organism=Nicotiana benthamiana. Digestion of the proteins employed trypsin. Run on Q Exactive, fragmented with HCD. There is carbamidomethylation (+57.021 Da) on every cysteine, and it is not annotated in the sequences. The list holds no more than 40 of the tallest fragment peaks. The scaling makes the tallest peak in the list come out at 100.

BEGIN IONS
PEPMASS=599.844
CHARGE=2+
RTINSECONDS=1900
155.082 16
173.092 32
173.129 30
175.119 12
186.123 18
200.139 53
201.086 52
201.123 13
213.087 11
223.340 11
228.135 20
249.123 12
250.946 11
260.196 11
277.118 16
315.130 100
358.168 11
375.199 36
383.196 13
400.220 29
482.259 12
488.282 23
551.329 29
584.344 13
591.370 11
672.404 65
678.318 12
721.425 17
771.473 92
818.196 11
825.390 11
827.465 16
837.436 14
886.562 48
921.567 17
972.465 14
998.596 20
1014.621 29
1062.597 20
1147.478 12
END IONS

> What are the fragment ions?
315.130 = b3, 771.473 = y7, 672.404 = y6, 200.139 = internal NI-CO, 201.086 = b2, 375.199 = y3, 173.092 = a2, 488.282 = y4, 228.135 = internal NI, 998.596 = y9, 584.344 = y5-NH3, 358.168 = y3-NH3

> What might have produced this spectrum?
AENIVALLNNK
Probability: 0.99

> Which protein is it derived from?
Clathrin interactor EPSIN 1-like isoform X1 (LOC104231032, A0A1U7WY67, Nicotiana sylvestris), residues 135 to 145; it is shared, with other genes numbering 4.

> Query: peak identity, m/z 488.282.
The ion y4 gives the peak at m/z 488.282; it corresponds to the last 4 residues (LNNK), charge 1+.